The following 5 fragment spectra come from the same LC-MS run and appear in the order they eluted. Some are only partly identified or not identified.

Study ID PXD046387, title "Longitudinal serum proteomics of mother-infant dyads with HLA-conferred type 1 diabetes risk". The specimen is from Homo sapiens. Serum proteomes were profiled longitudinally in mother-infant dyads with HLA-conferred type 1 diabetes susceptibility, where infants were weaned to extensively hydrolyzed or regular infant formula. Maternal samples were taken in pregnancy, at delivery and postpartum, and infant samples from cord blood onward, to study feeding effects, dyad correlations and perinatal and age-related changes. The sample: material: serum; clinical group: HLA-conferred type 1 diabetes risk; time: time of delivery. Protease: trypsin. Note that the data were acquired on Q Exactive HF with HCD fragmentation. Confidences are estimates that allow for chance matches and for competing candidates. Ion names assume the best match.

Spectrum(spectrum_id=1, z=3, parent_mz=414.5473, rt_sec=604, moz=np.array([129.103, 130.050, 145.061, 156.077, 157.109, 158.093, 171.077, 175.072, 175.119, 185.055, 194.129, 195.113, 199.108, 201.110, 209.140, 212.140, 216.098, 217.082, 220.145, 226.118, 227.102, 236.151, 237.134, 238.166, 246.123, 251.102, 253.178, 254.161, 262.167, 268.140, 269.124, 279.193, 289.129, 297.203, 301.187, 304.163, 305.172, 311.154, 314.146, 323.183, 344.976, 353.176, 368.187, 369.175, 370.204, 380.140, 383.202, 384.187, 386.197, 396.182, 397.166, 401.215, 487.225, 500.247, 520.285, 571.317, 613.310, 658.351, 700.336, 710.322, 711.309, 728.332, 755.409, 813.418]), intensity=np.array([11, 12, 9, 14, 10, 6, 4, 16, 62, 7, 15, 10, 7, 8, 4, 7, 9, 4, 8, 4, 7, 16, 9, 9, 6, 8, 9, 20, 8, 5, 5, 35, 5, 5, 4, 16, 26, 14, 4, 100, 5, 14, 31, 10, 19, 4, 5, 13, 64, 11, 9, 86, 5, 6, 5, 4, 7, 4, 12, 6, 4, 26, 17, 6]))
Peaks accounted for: 175.119 (y1) | 304.163 (y2) | 401.215 (y3) | 201.110 (y3++) | 571.317 (y5) | 658.351 (y6) | 755.409 (y7) | 520.285 (y9++) | 487.225 (b4) | 728.332 (b7) | 157.109 (y1-H2O) | 158.093 (y1-NH3) | 383.202 (y3-H2O) | 384.187 (y3-NH3) | 185.055 (b2-H2O) | 710.322 (b7-H2O) | 711.309 (b7-NH3) | 175.072 (a2) | 700.336 (a7)
Best hit: DSNR[+14.0157]PSGIPER
Certainty: 70%
Other contenders: D[+14.0157]SNRPSGIPER, 20%
The doubt is over which residue is modified.

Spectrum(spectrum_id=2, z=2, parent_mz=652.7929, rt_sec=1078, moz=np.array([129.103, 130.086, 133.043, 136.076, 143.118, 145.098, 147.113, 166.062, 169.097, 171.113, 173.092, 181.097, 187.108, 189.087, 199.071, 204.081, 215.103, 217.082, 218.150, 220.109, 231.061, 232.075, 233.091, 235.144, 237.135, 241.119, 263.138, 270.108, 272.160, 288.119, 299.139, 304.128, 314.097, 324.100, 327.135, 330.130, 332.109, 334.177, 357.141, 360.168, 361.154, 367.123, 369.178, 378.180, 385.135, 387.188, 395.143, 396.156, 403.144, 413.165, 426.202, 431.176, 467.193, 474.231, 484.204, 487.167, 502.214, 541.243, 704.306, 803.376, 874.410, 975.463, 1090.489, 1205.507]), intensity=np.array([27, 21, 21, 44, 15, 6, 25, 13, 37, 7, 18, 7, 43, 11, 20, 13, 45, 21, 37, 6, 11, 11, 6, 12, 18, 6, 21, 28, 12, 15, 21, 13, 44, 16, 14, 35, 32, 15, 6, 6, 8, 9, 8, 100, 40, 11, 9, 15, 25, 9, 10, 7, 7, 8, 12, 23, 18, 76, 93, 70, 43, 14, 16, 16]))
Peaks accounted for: 147.113 (y1) | 218.150 (y2) | 378.180 (y3) | 541.243 (y4) | 704.306 (y5) | 803.376 (y6) | 874.410 (y7) | 975.463 (y8) | 1090.489 (y9) | 215.103 (b2) | 330.130 (b3) | 431.176 (b4) | 502.214 (b5) | 129.103 (y1-H2O) | 130.086 (y1-NH3) | 360.168 (y3-H2O) | 361.154 (y3-NH3) | 413.165 (b4-H2O) | 484.204 (b5-H2O) | 187.108 (a2) | 143.118 (internal AV-CO) | 145.098 (internal TA-CO) | 171.113 (internal AV) | 173.092 (internal TA) | 189.087 (internal DT-CO) | 199.071 (internal DT-H2O) | 204.081 (internal C[+57.0215]A-CO) | 217.082 (internal DT) | 232.075 (internal C[+57.0215]A) | 235.144 (internal VY-CO) | 263.138 (internal VY) | 270.108 (internal DTA-H2O) | 272.160 (internal TAV) | 288.119 (internal DTA) | 299.139 (internal YY-CO) | 324.100 (internal YC[+57.0215]) | 327.135 (internal YY) | 334.177 (internal AVY) | 387.188 (internal DTAV) | 426.202 (internal VYY) | 487.167 (internal YYC[+57.0215]) | 133.043 (immonium C(cam)) | 136.076 (immonium Y)
Best hit: AE[+14.0157]DTAVYYC[+57.0215]AK
Certainty: 90%
Elemental formula: C57H85N13O20S

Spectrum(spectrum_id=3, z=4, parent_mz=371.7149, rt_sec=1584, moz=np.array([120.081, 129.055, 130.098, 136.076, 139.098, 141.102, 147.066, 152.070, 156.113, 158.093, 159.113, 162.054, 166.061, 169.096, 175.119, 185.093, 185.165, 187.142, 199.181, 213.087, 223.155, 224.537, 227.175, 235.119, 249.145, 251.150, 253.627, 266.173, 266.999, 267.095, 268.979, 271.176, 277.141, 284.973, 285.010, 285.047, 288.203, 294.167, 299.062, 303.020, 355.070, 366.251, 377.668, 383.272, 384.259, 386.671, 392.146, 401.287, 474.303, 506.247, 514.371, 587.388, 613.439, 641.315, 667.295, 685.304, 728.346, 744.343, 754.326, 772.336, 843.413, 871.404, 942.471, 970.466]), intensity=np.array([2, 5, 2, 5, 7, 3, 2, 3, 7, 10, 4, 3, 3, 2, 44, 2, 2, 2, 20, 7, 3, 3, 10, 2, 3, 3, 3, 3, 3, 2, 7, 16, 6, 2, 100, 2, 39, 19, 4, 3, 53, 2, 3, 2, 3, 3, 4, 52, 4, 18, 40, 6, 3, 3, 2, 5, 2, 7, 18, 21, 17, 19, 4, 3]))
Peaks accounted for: -
Best hit: not identified

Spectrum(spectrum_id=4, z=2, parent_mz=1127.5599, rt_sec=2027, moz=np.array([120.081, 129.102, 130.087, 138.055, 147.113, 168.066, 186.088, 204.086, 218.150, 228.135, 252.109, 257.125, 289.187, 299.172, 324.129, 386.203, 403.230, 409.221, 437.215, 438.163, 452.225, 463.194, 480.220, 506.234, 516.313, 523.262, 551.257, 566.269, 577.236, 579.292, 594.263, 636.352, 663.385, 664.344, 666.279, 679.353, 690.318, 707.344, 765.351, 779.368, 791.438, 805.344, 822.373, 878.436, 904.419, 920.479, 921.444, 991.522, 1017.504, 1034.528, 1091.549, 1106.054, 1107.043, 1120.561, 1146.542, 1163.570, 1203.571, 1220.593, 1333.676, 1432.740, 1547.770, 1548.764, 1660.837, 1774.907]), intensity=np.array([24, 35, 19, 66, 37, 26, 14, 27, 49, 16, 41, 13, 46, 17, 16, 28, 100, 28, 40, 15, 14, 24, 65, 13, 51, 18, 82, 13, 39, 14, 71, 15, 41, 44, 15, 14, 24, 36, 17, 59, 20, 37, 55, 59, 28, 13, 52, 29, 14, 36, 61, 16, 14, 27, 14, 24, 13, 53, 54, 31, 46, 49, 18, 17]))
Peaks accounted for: 147.113 (y1) | 218.150 (y2) | 289.187 (y3) | 403.230 (y4) | 516.313 (y5) | 663.385 (y6) | 791.438 (y7) | 920.479 (y8) | 1091.549 (y10) | 1333.676 (y12) | 1432.740 (y13) | 1547.770 (y14) | 1774.907 (y16) | 480.220 (b4) | 594.263 (b5) | 707.344 (b6) | 822.373 (b7) | 921.444 (b8) | 1034.528 (b9) | 1163.570 (b10) | 1220.593 (b11) | 130.087 (y1-NH3) | 386.203 (y4-NH3) | 577.236 (b5-NH3) | 690.318 (b6-NH3) | 805.344 (b7-NH3) | 904.419 (b8-NH3) | 1017.504 (b9-NH3) | 1146.542 (b10-NH3) | 1203.571 (b11-NH3) | 129.102 (a1) | 452.225 (a4) | 566.269 (a5) | 679.353 (a6) | 186.088 (internal NA) | 228.135 (internal NI) | 252.109 (internal HN) | 257.125 (internal NAA) | 299.172 (internal INA) | 324.129 (internal GEH) | 120.081 (immonium F) | 1548.764 (y14 M+1)
Best hit: [+43.0058]-LGEHNIDVLEGNEQFINAAK
Certainty: 85%
Elemental formula: C97H152N28O34; Source protein: Trypsin (P00761)

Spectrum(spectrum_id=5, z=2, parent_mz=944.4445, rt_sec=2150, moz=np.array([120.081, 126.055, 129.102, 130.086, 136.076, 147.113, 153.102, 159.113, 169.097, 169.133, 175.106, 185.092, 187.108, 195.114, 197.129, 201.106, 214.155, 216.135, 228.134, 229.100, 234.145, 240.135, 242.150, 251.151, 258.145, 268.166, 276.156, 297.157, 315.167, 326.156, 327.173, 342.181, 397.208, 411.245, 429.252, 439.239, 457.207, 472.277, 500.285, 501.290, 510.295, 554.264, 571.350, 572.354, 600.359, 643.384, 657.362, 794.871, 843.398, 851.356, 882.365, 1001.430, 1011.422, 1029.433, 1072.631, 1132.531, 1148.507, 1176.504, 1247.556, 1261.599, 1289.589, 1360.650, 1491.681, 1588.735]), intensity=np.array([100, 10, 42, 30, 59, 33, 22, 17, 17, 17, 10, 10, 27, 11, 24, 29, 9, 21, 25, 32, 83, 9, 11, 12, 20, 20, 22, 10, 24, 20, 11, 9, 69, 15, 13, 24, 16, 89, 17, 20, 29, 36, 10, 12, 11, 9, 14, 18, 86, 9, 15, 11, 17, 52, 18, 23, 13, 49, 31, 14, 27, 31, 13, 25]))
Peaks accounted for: 147.113 (y1) | 234.145 (y2) | 510.295 (y4) | 657.362 (y5) | 1132.531 (y10) | 1247.556 (y11) | 1360.650 (y12) | 1588.735 (y14) | 794.871 (y14++) | 843.398 (y15++) | 397.208 (b4) | 1491.681 (b14) | 129.102 (y1-H2O) | 130.086 (y1-NH3) | 216.135 (y2-H2O) | 185.092 (b2-H2O) | 175.106 (a2) | 195.114 (internal PP) | 201.106 (internal PM-CO) | 229.100 (internal PM) | 439.239 (internal PPML) | 554.264 (internal PPMLD) | 120.081 (immonium F) | 136.076 (immonium Y)
Best hit: TTPPMLDS[-18.0106]DGSFFLYSK
Certainty: 75%
Other contenders: TTPPMLD[-18.0106]SDGSFFLYSK, 5%
The doubt is over which residue is modified.